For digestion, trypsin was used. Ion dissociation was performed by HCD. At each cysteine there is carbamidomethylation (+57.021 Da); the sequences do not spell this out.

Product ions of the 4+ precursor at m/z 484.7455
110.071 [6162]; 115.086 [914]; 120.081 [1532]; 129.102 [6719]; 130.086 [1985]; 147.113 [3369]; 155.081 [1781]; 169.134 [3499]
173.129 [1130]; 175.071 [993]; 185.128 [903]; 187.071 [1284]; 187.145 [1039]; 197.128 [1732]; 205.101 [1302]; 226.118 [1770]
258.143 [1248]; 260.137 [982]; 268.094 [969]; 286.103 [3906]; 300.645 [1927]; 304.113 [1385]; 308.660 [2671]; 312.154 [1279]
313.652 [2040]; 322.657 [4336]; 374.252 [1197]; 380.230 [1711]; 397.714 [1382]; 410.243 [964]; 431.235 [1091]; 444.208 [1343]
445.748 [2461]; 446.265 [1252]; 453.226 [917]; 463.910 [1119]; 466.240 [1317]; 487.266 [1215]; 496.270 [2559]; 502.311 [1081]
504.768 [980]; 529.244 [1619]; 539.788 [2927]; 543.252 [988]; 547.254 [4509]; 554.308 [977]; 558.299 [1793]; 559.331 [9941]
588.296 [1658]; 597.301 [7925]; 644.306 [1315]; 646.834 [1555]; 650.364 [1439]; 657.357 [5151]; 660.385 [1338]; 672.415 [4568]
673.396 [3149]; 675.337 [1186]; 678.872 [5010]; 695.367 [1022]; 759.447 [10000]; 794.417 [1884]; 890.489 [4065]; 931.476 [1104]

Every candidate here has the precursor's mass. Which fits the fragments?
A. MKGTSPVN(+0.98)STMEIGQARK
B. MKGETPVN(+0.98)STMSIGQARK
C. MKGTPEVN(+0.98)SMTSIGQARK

MKGETPVN(+0.98)STMSIGQARK, candidate B. Count of matched b and y ions: 6 for A, 18 for B and 13 for C.

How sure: very strong
Ion assignments: y1 at 147.113, y3 at 374.252, y4 at 502.311, y5 at 559.331, y6 at 672.415, y7 at 759.447, y7^2 at 380.230, y8 at 890.489, y8^2 at 445.748, y9^2 at 496.270, y10^2 at 539.788, y11^2 at 597.301, y12^2 at 646.834, y13^2 at 695.367, y13^3 at 463.910, b5 at 547.254, b6 at 644.306, b6^2 at 322.657, y1-H2O at 129.102, y1-NH3 at 130.086, y9-H2O^2 at 487.266, y11-H2O^2 at 588.296, b5-H2O at 529.244, b6-H2O^2 at 313.652, int PV-CO at 169.134, int GE at 187.071, int PV at 197.128, int SIG at 258.143, int N(+0.98)ST-H2O at 286.103, int N(+0.98)ST at 304.113, int PVN(+0.98) at 312.154